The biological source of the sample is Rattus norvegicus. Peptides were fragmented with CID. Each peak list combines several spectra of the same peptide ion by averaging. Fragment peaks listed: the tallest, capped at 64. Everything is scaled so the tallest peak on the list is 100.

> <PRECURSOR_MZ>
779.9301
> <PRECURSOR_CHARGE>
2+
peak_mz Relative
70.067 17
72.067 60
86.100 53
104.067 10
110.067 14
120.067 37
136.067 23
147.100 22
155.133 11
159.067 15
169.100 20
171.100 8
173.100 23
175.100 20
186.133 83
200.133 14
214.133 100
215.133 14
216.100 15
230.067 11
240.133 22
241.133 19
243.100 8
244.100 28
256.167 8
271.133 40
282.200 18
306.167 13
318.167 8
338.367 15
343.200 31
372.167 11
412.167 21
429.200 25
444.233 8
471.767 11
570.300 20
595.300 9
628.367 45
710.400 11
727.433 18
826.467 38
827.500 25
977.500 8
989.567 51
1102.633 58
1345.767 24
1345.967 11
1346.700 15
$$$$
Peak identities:
imm. P: 70.067
b3: 271.133
b5: 570.300
y5: 628.367
y6-NH3: 710.400
y6: 727.433
y7: 826.467
y8: 989.567
y9: 1102.633
y11: 1345.767
Top hit: NVGWIYVVPWGIR (confident)
Chemical formula: C77H111N19O16 | Intensity explained: 27% | Bond coverage: 7 of 12